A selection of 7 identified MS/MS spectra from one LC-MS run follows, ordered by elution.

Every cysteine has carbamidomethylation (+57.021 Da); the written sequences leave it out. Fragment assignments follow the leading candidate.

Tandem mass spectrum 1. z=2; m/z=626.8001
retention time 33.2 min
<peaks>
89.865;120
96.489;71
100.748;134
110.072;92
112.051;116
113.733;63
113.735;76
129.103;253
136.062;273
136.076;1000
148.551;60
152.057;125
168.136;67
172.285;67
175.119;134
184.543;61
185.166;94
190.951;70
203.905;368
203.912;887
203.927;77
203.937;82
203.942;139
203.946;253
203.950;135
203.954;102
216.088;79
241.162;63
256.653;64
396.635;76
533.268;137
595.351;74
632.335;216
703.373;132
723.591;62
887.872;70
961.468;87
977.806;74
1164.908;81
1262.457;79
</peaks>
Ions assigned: 136.08 Imm-Y, 175.12 y1, 533.27 y5, 632.34 y6, 703.37 y7, 961.47 y10
Putative IDs:
- GAYNGSAVTGAER, probability 90%
Mods: none; Calculated mass: 1251.5844 Da; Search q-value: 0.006

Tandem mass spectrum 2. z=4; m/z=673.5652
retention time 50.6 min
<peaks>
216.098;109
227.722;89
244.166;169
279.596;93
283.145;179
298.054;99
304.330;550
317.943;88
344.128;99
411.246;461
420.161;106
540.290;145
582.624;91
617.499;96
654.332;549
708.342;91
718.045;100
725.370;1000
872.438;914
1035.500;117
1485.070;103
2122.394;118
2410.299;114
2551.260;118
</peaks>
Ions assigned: 411.25 y3, 540.29 y4, 654.33 y5, 708.34 y6-NH3, 725.37 y6, 872.44 y7, 1035.50 y8
Putative IDs:
- AREELEARDEEEQAYFANEHVR, probability 90%
Mods: none; Calculated mass: 2690.2321 Da; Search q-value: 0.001

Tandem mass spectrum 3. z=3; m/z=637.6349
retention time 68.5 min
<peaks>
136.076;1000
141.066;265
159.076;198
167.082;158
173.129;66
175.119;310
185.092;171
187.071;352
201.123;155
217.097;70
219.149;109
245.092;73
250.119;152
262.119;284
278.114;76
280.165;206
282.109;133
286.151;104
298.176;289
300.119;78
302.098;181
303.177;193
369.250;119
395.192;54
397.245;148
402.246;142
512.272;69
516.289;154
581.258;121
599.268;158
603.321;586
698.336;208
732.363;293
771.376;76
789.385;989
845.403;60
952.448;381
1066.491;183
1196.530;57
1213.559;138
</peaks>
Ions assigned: 136.08 Imm-Y, 159.08 a2, 167.08 internal PS-H2O, 173.13 internal SL-CO, 175.12 y1, 185.09 internal PS, 187.07 b2, 201.12 internal SL, 250.12 internal NY-CO, 262.12 internal FN, 278.11 internal NY, 280.17 internal PSL-H2O, 282.11 internal DPS-H2O, 286.15 y2-NH3, 298.18 internal PSL, 300.12 internal DPS, 302.10 b3, 303.18 y2, 395.19 y7^2+, 397.25 internal PSLV, 402.25 y3, 516.29 y4, 581.26 b6-H2O, 599.27 b6, 603.32 y5, 698.34 b7, 732.36 y6, 771.38 y7-H2O, 789.39 y7, 845.40 b8, 952.45 y8, 1066.49 y9, 1196.53 y10-NH3, 1213.56 y10
Putative IDs:
- ADDPSLVFNYGESNVQR, probability 99%
Mods: none; Calculated mass: 1909.8806 Da; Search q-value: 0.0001

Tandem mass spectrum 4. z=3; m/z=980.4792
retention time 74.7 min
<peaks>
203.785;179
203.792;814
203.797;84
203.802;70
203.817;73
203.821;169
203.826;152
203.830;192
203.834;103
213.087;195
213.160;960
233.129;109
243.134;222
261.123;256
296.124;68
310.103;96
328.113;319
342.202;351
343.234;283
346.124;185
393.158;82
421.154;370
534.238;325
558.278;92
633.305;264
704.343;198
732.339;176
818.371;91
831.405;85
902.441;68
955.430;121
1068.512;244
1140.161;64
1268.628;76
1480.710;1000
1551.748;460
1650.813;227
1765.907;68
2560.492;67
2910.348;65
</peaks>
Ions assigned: 213.09 internal DP, 213.16 b2, 233.13 internal PY-CO, 243.13 internal IE, 261.12 internal PY, 328.11 internal ETD-H2O, 342.20 b3, 343.23 y3, 346.12 internal ETD, 421.15 internal PYC, 534.24 internal PYCI, 558.28 b5, 633.31 internal PYCIV, 704.34 internal PYCIVA, 732.34 y13-NH3^2+, 818.37 y7, 955.43 y8, 1068.51 y9, 1268.63 y11, 1480.71 y13, 1551.75 y14, 1650.81 y15
Putative IDs:
- VIETDPTPYCIVAPDTVIHCEGEPVK, probability 90%
Mods: only the fixed ones; Calculated mass: 2938.4092 Da; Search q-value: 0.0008

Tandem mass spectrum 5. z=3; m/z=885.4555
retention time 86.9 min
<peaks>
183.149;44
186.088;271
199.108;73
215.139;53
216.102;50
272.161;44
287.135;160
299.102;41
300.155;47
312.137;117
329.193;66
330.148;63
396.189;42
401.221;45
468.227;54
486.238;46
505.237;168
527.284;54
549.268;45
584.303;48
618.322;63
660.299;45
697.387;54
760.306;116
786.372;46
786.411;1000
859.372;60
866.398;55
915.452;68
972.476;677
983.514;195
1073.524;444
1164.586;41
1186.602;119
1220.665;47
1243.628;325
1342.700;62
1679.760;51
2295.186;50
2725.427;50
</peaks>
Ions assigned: 186.09 b2, 199.11 internal TP, 215.14 internal IT, 272.16 internal GIT, 287.14 b3, 300.16 internal TPT, 312.14 internal PTM-H2O, 330.15 internal PTM, 401.22 internal MVGI, 486.24 internal PTMVG, 505.24 y4, 527.28 internal PTTNL, 584.30 internal PTTNLG, 618.32 y5, 786.41 y7, 915.45 y8, 972.48 y9, 983.51 b10, 1073.52 y10, 1164.59 b12-NH3, 1186.60 y11, 1243.63 y12, 1342.70 y13
Putative IDs:
- NATPTTNLGLPTMVGITGEPALTNDR, probability 90%
Mods: none; Calculated mass: 2653.3381 Da; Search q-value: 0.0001

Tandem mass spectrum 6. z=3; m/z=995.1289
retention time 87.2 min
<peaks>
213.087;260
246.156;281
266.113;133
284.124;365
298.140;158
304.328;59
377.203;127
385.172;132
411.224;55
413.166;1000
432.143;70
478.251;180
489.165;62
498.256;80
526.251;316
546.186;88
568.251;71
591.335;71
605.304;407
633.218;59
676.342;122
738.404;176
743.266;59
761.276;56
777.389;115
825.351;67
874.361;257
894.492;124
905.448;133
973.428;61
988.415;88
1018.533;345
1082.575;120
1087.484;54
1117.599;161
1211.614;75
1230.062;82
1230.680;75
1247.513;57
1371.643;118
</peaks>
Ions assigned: 213.09 b2, 266.11 b3-H2O, 284.12 b3, 298.14 internal PAE, 377.20 y3, 385.17 a4, 411.22 internal PAEI, 413.17 b4, 478.25 y4, 498.26 a5, 526.25 b5, 568.25 internal PFGEH, 591.34 y5, 738.40 y6, 894.49 y8, 1082.58 y10, 1211.61 y11, 1371.64 y12
Putative IDs:
- DPAEIPFGEHGAEYVCESTGVFLTTEK, probability 90%
Mods: only the fixed ones; Calculated mass: 2982.3593 Da; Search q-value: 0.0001

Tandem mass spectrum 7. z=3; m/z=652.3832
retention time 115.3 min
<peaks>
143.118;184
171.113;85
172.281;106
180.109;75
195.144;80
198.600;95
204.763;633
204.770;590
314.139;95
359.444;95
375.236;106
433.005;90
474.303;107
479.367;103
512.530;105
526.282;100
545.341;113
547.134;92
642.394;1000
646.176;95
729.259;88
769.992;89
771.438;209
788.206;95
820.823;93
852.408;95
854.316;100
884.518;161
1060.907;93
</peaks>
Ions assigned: 143.12 a2, 171.11 b2, 375.24 y3, 474.30 y4, 545.34 y5, 642.39 y6, 771.44 y7, 884.52 y8
Putative IDs:
- GLITQGLFQLLEPAVTVR, probability 90%
Mods: none; Calculated mass: 1954.1251 Da; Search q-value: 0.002

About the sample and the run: The digesting enzyme was trypsin. These spectra were measured on Q Exactive.